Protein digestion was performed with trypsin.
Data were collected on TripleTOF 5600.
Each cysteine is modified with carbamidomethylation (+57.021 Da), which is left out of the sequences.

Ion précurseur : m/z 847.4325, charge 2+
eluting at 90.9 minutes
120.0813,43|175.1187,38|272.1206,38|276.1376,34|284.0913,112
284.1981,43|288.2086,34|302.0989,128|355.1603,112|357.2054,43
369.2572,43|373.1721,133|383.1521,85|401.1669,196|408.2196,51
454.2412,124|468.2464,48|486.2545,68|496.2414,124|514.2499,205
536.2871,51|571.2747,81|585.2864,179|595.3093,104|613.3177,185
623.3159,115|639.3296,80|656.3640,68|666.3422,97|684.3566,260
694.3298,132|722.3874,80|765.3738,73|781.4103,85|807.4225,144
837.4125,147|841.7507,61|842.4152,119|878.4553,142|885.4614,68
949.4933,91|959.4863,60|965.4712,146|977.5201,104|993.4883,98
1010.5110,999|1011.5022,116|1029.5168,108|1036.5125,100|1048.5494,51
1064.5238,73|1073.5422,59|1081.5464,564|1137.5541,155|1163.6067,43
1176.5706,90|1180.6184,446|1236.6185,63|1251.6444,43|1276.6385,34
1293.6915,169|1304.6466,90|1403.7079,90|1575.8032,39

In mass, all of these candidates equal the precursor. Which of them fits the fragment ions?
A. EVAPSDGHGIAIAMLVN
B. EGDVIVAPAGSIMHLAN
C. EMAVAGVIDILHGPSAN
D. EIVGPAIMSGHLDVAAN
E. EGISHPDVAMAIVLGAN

The answer is B, EGDVIVAPAGSIMHLAN. Number of matched b and y ions: 1 for A, 13 for B, 2 for C, 1 for D and 1 for E.

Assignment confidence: 0.99
Ion assignments: 1010.5110 = y10 | 1081.5464 = y11 | 1180.6184 = y12 | 684.3566 = b7 | 514.2499 = b5 | 401.1669 = b4 | 613.3177 = b6 | 585.2864 = y5 | 1293.6915 = y13 | 373.1721 = a4 | 302.0989 = b3 | 496.2414 = b5-H2O | 454.2412 = y4 | 842.4152 = y8 | 284.0913 = b3-H2O | 595.3093 = b6-H2O | 993.4883 = y10-NH3 | 666.3422 = b7-H2O | 781.4103 = b8 | 383.1521 = b4-H2O | 1064.5238 = y11-NH3 | 486.2545 = a5 | 656.3640 = a7 | 284.1981 = IVA internal